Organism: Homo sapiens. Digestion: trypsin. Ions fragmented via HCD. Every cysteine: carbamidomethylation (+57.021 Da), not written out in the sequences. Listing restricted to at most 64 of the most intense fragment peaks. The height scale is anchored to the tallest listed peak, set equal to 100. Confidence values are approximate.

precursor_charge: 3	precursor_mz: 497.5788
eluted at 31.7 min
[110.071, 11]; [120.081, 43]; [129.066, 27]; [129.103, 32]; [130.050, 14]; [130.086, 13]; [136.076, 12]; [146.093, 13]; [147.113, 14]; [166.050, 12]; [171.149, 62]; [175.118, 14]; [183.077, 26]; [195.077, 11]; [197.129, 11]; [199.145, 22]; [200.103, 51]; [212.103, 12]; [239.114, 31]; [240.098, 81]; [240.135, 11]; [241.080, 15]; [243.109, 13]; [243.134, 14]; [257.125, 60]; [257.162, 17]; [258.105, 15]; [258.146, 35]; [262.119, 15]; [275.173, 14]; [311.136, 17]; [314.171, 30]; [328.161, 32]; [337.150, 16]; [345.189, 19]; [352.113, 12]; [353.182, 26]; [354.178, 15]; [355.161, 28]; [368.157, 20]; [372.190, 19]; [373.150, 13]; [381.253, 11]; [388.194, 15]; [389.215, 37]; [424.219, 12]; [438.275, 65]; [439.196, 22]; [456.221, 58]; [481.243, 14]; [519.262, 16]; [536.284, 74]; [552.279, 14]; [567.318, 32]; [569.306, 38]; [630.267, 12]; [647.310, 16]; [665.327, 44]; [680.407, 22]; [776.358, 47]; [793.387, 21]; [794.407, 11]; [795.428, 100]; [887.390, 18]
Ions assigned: immonium F at 120.08 | y1-H2O at 129.10 | y1-NH3 at 130.09 | y1 at 147.11 | b2-NH3 at 183.08 | b2 at 200.10 | y2-H2O at 257.16 | y2-NH3 at 258.15 | y2 at 275.17 | b3-NH3 at 311.14 | b3 at 328.16 | y3-NH3 at 372.19 | y6-H2O²⁺ at 388.19 | y3 at 389.22 | b4-NH3 at 439.20 | b4 at 456.22 | y4-NH3 at 519.26 | y4 at 536.28 | b5-NH3 at 552.28 | b5 at 569.31 | y5-H2O at 647.31 | y5 at 665.33 | y6-NH3 at 776.36 | y6 at 793.39
Interpretation: AQQQLEQEFNQK (99%)
Molecular formula: C63H99N19O23
Monoisotopic mass: 1489.7161 Da
Precursor error: -1.0 ppm
Matched intensity: 43%
Bond coverage: 10 of 11
From protein: Rab GTPase-binding effector protein 1 (RABEP1, Q15276)
Taxon: Homo sapiens
Order not fixed by the main ion series: A1-Q2